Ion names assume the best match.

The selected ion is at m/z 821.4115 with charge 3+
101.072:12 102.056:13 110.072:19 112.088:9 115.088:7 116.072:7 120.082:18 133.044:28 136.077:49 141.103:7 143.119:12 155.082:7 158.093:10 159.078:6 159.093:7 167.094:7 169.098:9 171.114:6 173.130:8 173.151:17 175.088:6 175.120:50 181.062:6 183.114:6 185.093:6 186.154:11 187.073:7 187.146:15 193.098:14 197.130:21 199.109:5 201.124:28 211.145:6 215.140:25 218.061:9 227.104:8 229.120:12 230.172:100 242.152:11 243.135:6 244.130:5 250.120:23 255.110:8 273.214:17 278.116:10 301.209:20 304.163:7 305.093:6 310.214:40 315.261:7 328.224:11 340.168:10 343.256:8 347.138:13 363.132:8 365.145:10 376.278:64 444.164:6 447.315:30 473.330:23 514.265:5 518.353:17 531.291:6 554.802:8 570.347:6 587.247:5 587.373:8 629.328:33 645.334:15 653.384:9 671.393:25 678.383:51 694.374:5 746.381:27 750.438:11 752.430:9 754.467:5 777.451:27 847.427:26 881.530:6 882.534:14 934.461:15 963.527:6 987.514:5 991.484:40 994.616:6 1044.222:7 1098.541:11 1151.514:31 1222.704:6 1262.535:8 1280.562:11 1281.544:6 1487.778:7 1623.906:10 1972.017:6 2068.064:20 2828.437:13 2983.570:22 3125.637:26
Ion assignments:
175.120  y1
304.163  y2
531.291  y4
645.334  y5
746.381  y6
847.427  y7
934.461  y8
991.484  y9
1151.514  y10
1280.562  y11
215.140  b2
328.224  b3
158.093  y1-NH3
514.265  y4-NH3
197.130  b2-H2O
310.214  b3-H2O
187.146  a2
305.093  internal C(cam)GS
101.072  imm. Q
102.056  imm. E
112.088  imm. R-NH3
133.044  imm. C(cam)
Peptide call: ITLLQNGTIDIEC(cam)GSTTNNLER
ID confidence: 0.99
Formula: C101H172N30O39S | Theoretical neutral mass: 2461.2119 Da | Precursor mass error: +0.3 ppm | Matched intensity: 28% | Bond coverage: 12 of 21 | Protein match: ABC-type transporter, periplasmic component: PAAT family (H16_A0472, Q0KEE9) | Residues: 96-117 | Precursor neutral mass: 2461.213 Da | Order taken from the database: I1-T2, L4-I11, N19-L20

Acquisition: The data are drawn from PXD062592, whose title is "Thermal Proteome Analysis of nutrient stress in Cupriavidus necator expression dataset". The analysed material came from Cupriavidus necator H16. Recorded for this sample: strain: H16; material: cells. Protein cleavage by trypsin. Acquisition was done on Q Exactive. Charge deconvolution was applied to those fragments whose charge was readable.